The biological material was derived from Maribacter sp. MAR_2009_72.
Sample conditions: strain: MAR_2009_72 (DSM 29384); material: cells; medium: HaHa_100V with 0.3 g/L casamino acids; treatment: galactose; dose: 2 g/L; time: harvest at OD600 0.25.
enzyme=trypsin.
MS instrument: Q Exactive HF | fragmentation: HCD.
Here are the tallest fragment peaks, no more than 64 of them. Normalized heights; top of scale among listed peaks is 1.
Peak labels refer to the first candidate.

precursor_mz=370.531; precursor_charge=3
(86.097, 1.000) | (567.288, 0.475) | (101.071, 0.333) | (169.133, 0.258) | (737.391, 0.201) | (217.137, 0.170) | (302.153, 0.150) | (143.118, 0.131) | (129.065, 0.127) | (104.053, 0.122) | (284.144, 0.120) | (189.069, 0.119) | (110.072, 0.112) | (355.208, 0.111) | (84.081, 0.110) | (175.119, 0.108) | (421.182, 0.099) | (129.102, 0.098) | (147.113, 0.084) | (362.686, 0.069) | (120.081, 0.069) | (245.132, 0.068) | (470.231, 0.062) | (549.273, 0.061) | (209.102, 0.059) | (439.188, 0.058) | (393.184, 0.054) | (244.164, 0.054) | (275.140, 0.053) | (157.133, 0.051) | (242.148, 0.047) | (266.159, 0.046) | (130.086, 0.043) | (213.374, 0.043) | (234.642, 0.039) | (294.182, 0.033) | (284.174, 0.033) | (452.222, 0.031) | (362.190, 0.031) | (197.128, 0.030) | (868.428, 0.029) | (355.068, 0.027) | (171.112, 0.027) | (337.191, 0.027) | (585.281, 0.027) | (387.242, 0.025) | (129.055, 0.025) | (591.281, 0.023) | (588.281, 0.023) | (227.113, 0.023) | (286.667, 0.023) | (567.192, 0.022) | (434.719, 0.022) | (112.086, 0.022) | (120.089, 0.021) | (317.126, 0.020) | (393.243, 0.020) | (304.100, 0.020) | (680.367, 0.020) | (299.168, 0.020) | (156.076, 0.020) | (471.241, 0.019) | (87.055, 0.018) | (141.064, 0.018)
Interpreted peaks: 147.11 y1, 284.17 y2, 355.21 y3, 470.23 y4, 567.29 y5, 284.14 y5^2, 680.37 y6, 737.39 y7, 868.43 y8, 434.72 y8^2, 129.07 b2, 242.15 b3, 129.10 y1-H2O, 130.09 y1-NH3, 266.16 y2-H2O, 452.22 y4-H2O, 549.27 y5-H2O, 275.14 y5-H2O^2, 101.07 a2, 143.12 int GL-CO, 171.11 int GL, 189.07 int MG, 209.10 int AH, 217.14 int LM-CO, 245.13 int LM, 302.15 int LMG, 421.18 int PDAH, 84.08 imm K-NH3, 86.10 imm L/I, 104.05 imm M, 110.07 imm H
ID: GALMGLPDAHK
Conf.: 0.99
Elemental formula: C48H80N14O14S; Bond coverage: 9 of 10; Neutral mass: 1108.571 Da; Order not fixed by the main ion series: G1-A2